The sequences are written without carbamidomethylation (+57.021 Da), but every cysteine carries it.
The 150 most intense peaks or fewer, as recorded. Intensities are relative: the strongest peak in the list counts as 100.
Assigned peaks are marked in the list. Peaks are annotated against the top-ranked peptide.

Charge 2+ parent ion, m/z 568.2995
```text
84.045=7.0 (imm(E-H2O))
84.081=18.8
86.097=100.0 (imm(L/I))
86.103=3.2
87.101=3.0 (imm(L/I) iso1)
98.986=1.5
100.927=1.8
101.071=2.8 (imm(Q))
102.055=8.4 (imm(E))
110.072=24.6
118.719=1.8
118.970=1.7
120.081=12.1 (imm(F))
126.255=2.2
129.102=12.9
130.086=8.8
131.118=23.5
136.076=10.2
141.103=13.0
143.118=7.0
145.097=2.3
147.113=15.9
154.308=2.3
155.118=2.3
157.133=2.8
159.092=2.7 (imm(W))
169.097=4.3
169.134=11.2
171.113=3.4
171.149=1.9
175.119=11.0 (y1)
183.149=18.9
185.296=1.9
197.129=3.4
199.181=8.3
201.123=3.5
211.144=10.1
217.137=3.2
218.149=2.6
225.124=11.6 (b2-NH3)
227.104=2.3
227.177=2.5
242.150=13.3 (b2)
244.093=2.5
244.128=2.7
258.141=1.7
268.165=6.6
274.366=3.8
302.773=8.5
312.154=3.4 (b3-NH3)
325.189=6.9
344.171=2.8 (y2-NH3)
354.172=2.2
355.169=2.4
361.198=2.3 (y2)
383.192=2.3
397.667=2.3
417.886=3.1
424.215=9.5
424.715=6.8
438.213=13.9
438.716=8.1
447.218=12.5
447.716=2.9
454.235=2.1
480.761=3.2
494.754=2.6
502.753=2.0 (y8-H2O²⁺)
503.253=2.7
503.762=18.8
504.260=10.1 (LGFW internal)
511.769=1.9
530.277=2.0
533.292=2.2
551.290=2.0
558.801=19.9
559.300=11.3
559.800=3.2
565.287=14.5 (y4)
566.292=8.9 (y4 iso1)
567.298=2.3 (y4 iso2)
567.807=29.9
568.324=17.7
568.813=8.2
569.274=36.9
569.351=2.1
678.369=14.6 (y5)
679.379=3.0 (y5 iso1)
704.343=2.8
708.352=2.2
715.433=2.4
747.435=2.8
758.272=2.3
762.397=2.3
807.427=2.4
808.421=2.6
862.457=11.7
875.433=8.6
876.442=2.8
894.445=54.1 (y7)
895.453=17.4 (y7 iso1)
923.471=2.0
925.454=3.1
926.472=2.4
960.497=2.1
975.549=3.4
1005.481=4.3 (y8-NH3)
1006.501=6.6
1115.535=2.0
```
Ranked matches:
1) LQSELGFWR, probability 0.99
Modified residues: none
Elemental formula: C53H78N14O14
Theoretical neutral mass: 1134.5822 Da
Error: +2.0 ppm
Matched intensity: 36%
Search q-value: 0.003
Source protein: S-adenosylmethionine mitochondrial carrier protein homolog (CG4743, Q9VBN7)
Protein's organism: Drosophila melanogaster
Stretches of unproven order: L1-Q2, S3-E4, G6-F7

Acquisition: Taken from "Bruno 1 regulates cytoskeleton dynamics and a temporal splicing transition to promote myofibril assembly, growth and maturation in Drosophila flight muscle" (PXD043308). Species sampled: Drosophila melanogaster. Sample details: material: flight muscle. The proteins underwent trypsin digestion. Note that the data were acquired on Q Exactive HF with HCD fragmentation.